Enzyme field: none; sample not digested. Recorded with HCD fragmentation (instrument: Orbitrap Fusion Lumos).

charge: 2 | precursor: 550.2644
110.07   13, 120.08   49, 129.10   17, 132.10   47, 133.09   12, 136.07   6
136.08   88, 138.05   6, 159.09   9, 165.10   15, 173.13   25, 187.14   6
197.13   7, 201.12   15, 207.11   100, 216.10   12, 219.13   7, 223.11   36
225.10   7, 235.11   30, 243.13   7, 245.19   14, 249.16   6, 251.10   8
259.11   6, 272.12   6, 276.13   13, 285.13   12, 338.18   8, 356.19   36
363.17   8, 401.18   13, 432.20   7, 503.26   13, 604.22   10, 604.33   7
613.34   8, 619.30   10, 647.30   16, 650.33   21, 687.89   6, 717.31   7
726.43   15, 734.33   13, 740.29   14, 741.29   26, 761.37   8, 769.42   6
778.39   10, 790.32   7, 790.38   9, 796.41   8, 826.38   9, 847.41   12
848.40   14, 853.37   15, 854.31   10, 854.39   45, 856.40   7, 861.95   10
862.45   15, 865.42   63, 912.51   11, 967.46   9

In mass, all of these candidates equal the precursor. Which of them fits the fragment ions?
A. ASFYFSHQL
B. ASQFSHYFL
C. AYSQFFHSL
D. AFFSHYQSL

C fits best. Matched b and y fragment ions: 1 for A, 1 for B, 8 for C and 2 for D.

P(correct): 0.99
Peak annotations: 132.10 -> y1 | 219.13 -> y2 | 356.19 -> y3 | 503.26 -> y4 | 650.33 -> y5 | 778.39 -> y6 | 865.42 -> y7 | 235.11 -> b2 | 201.12 -> y2-H2O | 338.18 -> y3-H2O | 847.41 -> y7-H2O | 848.40 -> y7-NH3 | 207.11 -> a2 | 216.10 -> int. SQ | 223.11 -> int. YS-CO | 225.10 -> int. HS | 251.10 -> int. YS | 276.13 -> int. QF | 285.13 -> int. FH | 363.17 -> int. SQF | 432.20 -> int. FFH | 110.07 -> Imm-H | 120.08 -> Imm-F | 136.08 -> Imm-Y